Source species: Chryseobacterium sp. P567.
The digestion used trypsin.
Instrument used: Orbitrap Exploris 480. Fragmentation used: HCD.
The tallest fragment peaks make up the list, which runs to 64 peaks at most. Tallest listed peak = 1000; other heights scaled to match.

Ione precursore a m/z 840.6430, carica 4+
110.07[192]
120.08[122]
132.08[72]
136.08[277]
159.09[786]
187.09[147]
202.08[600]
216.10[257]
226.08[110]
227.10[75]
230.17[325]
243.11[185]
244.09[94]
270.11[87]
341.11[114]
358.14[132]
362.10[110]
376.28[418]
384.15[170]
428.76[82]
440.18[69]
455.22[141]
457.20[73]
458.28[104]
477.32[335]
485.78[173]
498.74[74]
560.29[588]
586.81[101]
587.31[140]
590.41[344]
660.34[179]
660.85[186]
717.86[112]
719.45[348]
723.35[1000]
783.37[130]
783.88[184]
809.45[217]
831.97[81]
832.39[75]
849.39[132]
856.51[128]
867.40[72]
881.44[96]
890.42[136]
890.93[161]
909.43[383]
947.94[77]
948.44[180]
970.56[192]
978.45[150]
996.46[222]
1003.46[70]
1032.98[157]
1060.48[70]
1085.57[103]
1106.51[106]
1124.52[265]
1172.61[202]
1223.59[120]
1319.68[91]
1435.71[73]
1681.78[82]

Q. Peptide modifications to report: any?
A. Yes - a TMT 6/10/11-plex tag on the N-terminus and a TMT 6/10/11-plex tag on K25.

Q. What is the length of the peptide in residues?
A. It has 25 residues.

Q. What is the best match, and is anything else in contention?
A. [TMT6plex]-SQDYWSQVNQDVDMDFSDGGHELTK[TMT6plex]
Posterior probability: 99%

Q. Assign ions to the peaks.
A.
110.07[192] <Imm-H>
120.08[122] <Imm-F>
132.08[72] <unknown>
136.08[277] <Imm-Y>
159.09[786] <Imm-W>
187.09[147] <unknown>
202.08[600] <unknown>
216.10[257] <internal SQ>
226.08[110] <unknown>
227.10[75] <unknown>
230.17[325] <whole tag>
243.11[185] <internal NQ>
244.09[94] <internal QD>
270.11[87] <unknown>
341.11[114] <unknown>
358.14[132] <internal NQD>
362.10[110] <internal DMD>
376.28[418] <y1>
384.15[170] <unknown>
428.76[82] <y5 2+>
440.18[69] <unknown>
455.22[141] <unknown>
457.20[73] <internal VNQD>
458.28[104] <unknown>
477.32[335] <y2>
485.78[173] <y7 2+>
498.74[74] <unknown>
560.29[588] <b3>
586.81[101] <y9 2+>
587.31[140] <y9 2+ iso1>
590.41[344] <y3>
660.34[179] <y10 2+>
660.85[186] <y10 2+ iso1>
717.86[112] <y11 2+>
719.45[348] <y4>
723.35[1000] <b4>
783.37[130] <y12 2+>
783.88[184] <y12 2+ iso1>
809.45[217] <unknown>
831.97[81] <unknown>
832.39[75] <unknown>
849.39[132] <unknown>
856.51[128] <y5>
867.40[72] <unknown>
881.44[96] <a5>
890.42[136] <y14 2+>
890.93[161] <y14 2+ iso1>
909.43[383] <b5>
947.94[77] <y15 2+>
948.44[180] <unknown>
970.56[192] <y7>
978.45[150] <b6-H2O>
996.46[222] <b6>
1003.46[70] <y16-NH3 2+>
1032.98[157] <unknown>
1060.48[70] <y17-NH3 2+>
1085.57[103] <y8>
1106.51[106] <b7-H2O>
1124.52[265] <b7>
1172.61[202] <y9>
1223.59[120] <b8>
1319.68[91] <y10>
1435.71[73] <unknown>
1681.78[82] <unknown>